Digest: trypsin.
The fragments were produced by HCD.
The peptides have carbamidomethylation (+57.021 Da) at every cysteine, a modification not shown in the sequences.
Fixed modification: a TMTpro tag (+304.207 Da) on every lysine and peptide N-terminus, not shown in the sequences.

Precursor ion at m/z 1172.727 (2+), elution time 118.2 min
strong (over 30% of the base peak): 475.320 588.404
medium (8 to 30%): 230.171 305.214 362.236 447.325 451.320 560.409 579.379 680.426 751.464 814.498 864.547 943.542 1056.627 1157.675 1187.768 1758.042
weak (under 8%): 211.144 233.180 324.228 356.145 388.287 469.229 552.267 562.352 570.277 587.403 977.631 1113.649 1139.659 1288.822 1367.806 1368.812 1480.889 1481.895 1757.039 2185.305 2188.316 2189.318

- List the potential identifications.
  * GLLPEELTPLILATQK (confidence 0.99)

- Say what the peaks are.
  y1	451.320
y2	579.379
y3	680.426
y4	751.464
y5	864.547
y6	977.631
y8	1187.768
y9	1288.822
y13	1757.039
b1	362.236
b2	475.320
b3	588.404
b5	814.498
b6	943.542
b7	1056.627
b8	1157.675
b10	1367.806
b11	1480.889
y2-NH3	562.352
b8-H2O	1139.659
a2	447.325
a3	560.409
LP internal	211.144
LLP internal	324.228
PEE internal	356.145
LPEE internal	469.229
PEELT internal	570.277
cleaved tag	305.214
b11 13C	1481.895

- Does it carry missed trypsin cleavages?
  No, none.

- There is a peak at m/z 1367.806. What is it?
  m/z 1367.806 corresponds to b10, i.e. the first 10 residues (GLLPEELTPL), charge 1+.